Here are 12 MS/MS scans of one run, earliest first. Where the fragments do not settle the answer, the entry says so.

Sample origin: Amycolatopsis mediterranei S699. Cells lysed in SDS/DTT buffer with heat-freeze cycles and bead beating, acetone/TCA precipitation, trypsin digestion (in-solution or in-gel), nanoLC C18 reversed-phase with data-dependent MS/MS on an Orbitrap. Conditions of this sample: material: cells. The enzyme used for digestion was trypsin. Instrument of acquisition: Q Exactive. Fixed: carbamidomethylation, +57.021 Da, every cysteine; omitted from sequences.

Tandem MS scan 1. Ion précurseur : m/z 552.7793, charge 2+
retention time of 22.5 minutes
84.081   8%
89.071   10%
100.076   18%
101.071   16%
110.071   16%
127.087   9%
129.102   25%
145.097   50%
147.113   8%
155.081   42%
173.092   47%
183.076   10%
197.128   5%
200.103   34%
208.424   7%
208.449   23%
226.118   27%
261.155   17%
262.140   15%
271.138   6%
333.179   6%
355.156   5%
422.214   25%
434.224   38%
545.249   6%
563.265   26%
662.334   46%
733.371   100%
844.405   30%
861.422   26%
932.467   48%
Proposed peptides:
#1 ATAQAVETADK (prob. 0.99)
Modified residues: none; Precursor mass error: -1.6 ppm; From protein: Uncharacterized protein (RAM_00170, A0A9R0U4E8)
Peak labels:
mz,ion
84.08,imm K-NH3
101.07,imm Q
129.10,y1-H2O
145.10,a2
147.11,y1
155.08,b2-H2O
173.09,b2
200.10,internal-AQ
226.12,b3-H2O
262.14,y2
271.14,internal-AQA
333.18,y3
355.16,b4-NH3
422.21,y8-H2O 2+
434.22,y4
563.27,y5
662.33,y6
733.37,y7
844.41,y8-NH3
861.42,y8
932.47,y9

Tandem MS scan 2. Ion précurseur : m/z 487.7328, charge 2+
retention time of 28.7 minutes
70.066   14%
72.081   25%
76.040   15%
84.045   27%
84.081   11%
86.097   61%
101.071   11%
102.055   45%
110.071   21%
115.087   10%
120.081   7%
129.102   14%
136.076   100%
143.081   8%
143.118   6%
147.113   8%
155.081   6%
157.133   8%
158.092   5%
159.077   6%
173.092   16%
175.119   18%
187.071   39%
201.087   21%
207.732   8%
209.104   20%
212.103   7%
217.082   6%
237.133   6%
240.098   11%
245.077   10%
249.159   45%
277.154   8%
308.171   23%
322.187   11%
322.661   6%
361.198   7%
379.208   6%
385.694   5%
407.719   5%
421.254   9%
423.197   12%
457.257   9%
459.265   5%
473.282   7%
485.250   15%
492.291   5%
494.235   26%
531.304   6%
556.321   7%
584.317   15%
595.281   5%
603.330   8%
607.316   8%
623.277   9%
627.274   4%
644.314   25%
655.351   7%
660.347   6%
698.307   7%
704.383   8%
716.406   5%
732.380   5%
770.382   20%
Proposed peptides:
#1 YLAHVADEG (prob. 0.99)
Modified residues: none; Precursor mass error: +0.6 ppm; From protein: Beta-lactamase-like protein (RAM_41580, A0A9R0UDG3)
Peak labels:
mz,ion
72.08,imm V
76.04,y1
84.05,imm E-H2O
86.10,imm L/I
102.06,imm E
110.07,imm H
136.08,imm Y
187.07,y2-H2O
209.10,internal-AH
217.08,internal-DE-CO
237.13,internal-HV
245.08,internal-DE
249.16,a2
277.15,b2
308.17,internal-AHV
322.19,internal-LAH
379.21,internal-AHVA
385.69,b7 2+
421.25,internal-LAHV
423.20,internal-HVAD
457.26,a4
485.25,b4
556.32,a5
584.32,b5
627.27,y6
655.35,b6
698.31,y7
770.38,b7

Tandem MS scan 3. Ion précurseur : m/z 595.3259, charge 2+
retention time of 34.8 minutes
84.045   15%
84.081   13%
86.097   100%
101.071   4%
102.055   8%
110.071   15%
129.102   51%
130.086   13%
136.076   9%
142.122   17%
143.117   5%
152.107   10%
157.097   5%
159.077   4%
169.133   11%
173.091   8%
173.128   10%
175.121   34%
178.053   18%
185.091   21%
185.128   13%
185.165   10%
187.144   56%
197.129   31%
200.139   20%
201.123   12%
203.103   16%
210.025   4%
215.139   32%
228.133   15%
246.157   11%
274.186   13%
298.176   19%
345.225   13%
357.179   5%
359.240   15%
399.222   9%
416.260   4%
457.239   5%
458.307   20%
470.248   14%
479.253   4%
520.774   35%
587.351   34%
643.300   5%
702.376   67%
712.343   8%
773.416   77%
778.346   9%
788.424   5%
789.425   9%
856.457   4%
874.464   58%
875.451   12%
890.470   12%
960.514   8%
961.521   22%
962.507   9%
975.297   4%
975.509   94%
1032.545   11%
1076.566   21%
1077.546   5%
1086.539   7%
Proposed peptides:
#1 LTTTADEVLAR (prob. 0.99)
Modified residues: none; Precursor mass error: +1.9 ppm; From protein: TetR family transcriptional regulator (RAM_09525, A0A9R0U7D0)
Peak labels:
mz,ion
84.05,imm E-H2O
86.10,imm L/I
102.06,imm E
173.09,internal-TA
175.12,y1
185.09,internal-TT-H2O
185.13,internal-LA
187.14,a2
197.13,b2-H2O
203.10,internal-TT
215.14,b2
246.16,y2
298.18,b3-H2O
359.24,y3
399.22,b4-H2O
458.31,y4
479.25,y9-H2O 2+
587.35,y5
702.38,y6
773.42,y7
856.46,y8-H2O
874.46,y8
975.51,y9
1076.57,y10

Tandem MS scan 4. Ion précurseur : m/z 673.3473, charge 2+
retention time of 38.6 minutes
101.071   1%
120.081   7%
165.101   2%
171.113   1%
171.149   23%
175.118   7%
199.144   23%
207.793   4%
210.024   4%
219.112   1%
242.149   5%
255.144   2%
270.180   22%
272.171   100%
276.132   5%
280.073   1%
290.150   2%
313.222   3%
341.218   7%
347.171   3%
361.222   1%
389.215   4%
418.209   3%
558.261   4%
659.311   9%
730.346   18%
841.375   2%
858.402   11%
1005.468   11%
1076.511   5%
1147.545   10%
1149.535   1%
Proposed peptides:
#1 VVAAFQATGNDPR (prob. 0.99)
Modified residues: none; Precursor mass error: +1.1 ppm; From protein: DNA-directed RNA polymerase subunit beta' (rpoC, A0A9R0U633)
Peak labels:
mz,ion
101.07,imm Q
120.08,imm F
171.11,internal-VA
171.15,a2
175.12,y1
199.14,b2
219.11,internal-AF
242.15,internal-VAA
255.14,y2-NH3
270.18,b3
272.17,y2
276.13,internal-FQ
290.15,internal-AAF
313.22,a4
341.22,b4
347.17,internal-AFQ
389.22,internal-VAAF
418.21,internal-AAFQ
558.26,y5
659.31,y6
730.35,y7
841.38,y8-NH3
858.40,y8
1005.47,y9
1076.51,y10
1147.55,y11

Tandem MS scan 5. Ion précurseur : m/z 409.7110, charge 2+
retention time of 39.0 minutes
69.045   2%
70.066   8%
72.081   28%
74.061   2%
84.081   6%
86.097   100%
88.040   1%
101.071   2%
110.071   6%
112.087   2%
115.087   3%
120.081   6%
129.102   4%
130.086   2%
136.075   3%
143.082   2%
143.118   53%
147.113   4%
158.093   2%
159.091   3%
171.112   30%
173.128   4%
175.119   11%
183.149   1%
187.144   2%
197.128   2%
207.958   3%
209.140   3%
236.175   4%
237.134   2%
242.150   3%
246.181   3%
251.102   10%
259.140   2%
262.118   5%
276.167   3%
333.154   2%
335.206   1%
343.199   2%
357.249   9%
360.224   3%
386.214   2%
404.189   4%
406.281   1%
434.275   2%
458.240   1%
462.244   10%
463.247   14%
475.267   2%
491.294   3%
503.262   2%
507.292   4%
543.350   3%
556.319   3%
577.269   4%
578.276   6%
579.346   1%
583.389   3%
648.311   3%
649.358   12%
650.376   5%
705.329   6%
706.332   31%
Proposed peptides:
#1 LGADWTR (prob. 0.99)
Modified residues: none; Precursor mass error: -1.0 ppm; From protein: Putative pterin-4-alpha-carbinolamine dehydratase (RAM_41320, A0A9R0P5W0)
Peak labels:
mz,ion
74.06,imm T
86.10,imm L/I
88.04,imm D
112.09,imm R-NH3
143.12,a2
158.09,y1-NH3
159.09,imm W
171.11,b2
175.12,y1
242.15,b3
259.14,y2-NH3
276.17,y2
462.24,y3
577.27,y4
648.31,y5
705.33,y6

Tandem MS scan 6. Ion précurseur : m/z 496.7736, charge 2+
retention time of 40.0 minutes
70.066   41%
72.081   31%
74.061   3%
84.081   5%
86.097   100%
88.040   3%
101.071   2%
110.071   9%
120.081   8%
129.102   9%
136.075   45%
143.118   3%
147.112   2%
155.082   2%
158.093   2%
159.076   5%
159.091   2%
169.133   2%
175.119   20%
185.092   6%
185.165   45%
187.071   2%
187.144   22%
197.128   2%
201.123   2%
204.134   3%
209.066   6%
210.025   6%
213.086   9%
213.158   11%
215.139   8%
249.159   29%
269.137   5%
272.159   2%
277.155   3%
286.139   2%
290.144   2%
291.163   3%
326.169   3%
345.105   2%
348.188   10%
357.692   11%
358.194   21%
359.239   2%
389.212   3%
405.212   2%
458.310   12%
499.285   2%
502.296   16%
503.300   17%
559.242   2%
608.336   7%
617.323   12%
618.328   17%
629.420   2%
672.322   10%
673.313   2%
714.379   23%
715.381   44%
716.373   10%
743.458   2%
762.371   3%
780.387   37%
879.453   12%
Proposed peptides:
#1 IVGDLFGSGK (prob. 0.99)
Modified residues: none; Precursor mass error: -1.2 ppm; From protein: Methionine synthase (metH, A0A9R0UAI1)
Peak labels:
mz,ion
72.08,imm V
84.08,imm K-NH3
86.10,imm L/I
88.04,imm D
120.08,imm F
129.10,y1-H2O
147.11,y1
185.17,a2
204.13,y2
213.16,b2
286.14,internal-GDL
291.16,y3
348.19,y4
405.21,internal-LFGS
608.34,y6
762.37,y8-H2O
780.39,y8
879.45,y9
Probable co-eluting peptide: YLPDLVDR (2+), giving y1 175.12, b2 277.16, y2 290.14, y3 389.21, y4 502.30, y5 617.32, y6 714.38

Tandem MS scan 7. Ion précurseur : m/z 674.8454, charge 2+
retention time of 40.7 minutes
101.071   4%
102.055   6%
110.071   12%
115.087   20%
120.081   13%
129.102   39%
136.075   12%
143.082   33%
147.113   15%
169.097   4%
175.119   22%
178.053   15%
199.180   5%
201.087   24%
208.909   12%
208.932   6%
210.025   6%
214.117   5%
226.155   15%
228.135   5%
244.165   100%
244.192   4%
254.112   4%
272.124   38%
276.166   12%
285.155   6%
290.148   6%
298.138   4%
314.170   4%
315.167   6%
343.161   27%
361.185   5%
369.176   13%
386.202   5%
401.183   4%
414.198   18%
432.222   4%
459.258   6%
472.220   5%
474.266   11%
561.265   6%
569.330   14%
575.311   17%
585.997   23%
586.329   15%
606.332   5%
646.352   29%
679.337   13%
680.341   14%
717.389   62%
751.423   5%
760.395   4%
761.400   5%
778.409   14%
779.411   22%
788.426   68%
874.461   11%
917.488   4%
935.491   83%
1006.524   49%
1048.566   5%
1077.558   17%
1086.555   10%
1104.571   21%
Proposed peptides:
#1 AAEAAFAAATGLER (prob. 0.99)
Modified residues: none; Precursor mass error: -1.5 ppm; From protein: Phenylalanine--tRNA ligase alpha subunit (pheS, A0A9R0P1T2)
Peak labels:
mz,ion
102.06,imm E
115.09,a2
120.08,imm F
143.08,b2
175.12,y1
214.12,internal-AAA
254.11,b3-H2O
272.12,b3
290.15,internal-AAF
315.17,a4
343.16,b4
361.19,internal-AAFA
386.20,y8-NH3 2+
414.20,b5
474.27,y4
561.27,b6
575.31,y5
646.35,y6
717.39,y7
788.43,y8
917.49,y9-H2O
935.49,y9
1006.52,y10
1077.56,y11
Probable co-eluting peptide: EALLDHVPLDPK (2+), giving y1 147.11, b2 201.09, y2 244.17, b3 314.17, y5 569.33, b6 679.34, b7 778.41

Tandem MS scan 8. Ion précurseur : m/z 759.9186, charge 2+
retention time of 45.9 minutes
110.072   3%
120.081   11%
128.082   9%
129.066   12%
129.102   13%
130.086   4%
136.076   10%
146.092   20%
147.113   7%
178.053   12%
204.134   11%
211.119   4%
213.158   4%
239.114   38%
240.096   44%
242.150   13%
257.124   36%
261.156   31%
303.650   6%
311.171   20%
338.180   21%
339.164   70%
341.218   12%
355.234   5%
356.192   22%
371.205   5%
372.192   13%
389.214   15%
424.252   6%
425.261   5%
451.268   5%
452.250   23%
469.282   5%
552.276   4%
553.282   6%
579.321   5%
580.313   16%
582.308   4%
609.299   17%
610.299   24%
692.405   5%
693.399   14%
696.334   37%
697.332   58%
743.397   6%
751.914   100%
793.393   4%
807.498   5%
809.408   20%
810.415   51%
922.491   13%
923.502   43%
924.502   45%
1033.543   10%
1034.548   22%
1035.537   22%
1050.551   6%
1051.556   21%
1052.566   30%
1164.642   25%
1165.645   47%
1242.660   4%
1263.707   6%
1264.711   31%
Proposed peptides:
#1 QQVLQLLSGYQGGK (prob. 0.99)
Modified residues: none; Precursor mass error: +1.6 ppm; From protein: ATP-dependent Clp protease ATP-binding subunit ClpC (RAM_44790, A0A9R0P745)
Peak labels:
mz,ion
129.10,y1-H2O
130.09,y1-NH3
136.08,imm Y
147.11,y1
204.13,y2
213.16,internal-VL
239.11,b2-H2O
240.10,b2-NH3
242.15,internal-LQ
257.12,b2
261.16,y3
338.18,b3-H2O
339.16,b3-NH3
341.22,internal-QVL
355.23,internal-LQL
356.19,b3
371.21,y4-H2O
372.19,y4-NH3
389.21,y4
451.27,b4-H2O
452.25,b4-NH3
469.28,b4
552.28,y5
579.32,b5-H2O
580.31,b5-NH3
609.30,y6
692.41,b6-H2O
693.40,b6-NH3
696.33,y7
809.41,y8
922.49,y9
1050.55,y10

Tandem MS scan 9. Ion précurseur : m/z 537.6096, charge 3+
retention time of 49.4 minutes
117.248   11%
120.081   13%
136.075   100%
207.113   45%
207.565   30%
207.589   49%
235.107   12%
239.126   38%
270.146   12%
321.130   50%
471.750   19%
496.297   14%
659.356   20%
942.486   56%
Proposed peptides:
#1 YASVTFPWYALHR (prob. 0.90)
Modified residues: none; Precursor mass error: +1.8 ppm; From protein: Pyridoxine/pyridoxamine 5'-phosphate oxidase (pdxH, A0A9R0P6F0)
Peak labels:
mz,ion
120.08,imm F
136.08,imm Y
207.11,a2
235.11,b2
471.75,y7 2+
496.30,y4
659.36,y5
942.49,y7

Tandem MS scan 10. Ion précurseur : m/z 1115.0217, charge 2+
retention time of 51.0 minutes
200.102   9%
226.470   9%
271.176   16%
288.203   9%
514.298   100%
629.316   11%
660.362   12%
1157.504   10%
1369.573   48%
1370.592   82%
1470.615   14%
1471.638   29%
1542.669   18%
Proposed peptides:
#1 AAGVEFLATPDSYYDDPELR (prob. 0.90)
Modified residues: none; Precursor mass error: +0.7 ppm; From protein: 4-hydroxyphenylpyruvate dioxygenase (RAM_41590, A0A9R0UDE8)
Peak labels:
mz,ion
200.10,b3
271.18,y2-NH3
288.20,y2
514.30,y4
629.32,y5
1157.50,y9
1369.57,y11
1470.62,y12

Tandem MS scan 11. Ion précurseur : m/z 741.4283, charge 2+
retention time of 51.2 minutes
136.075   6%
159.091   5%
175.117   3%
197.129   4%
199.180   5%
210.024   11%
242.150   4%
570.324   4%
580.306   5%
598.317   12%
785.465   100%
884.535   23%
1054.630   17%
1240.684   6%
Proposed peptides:
#1 AAVGEGLVPPGFLVR (prob. 0.90)
Modified residues: none; Precursor mass error: +1.2 ppm; From protein: DUF885 domain-containing protein (RAM_15115, A0A9R0NVR3)
Peak labels:
mz,ion
175.12,y1
197.13,internal-VP
242.15,b3
570.32,a7
580.31,b7-H2O
598.32,b7
785.47,y7
884.54,y8
1054.63,y10
1240.68,y12

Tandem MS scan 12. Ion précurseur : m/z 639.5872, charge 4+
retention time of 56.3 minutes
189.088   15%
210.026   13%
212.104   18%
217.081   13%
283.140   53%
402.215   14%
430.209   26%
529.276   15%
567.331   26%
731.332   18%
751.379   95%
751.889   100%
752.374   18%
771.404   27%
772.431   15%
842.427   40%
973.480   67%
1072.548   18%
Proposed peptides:
#1 SELAAELGALVPGGAFVSDGFGVVHR (prob. 0.60)
Peak labels:
mz,ion
189.09,a2
212.10,internal-PGG
217.08,b2
283.14,internal-PGGA
430.21,internal-PGGAF
529.28,internal-PGGAFV
567.33,y5
751.38,y15 2+
842.43,b9
973.48,y9
1072.55,y10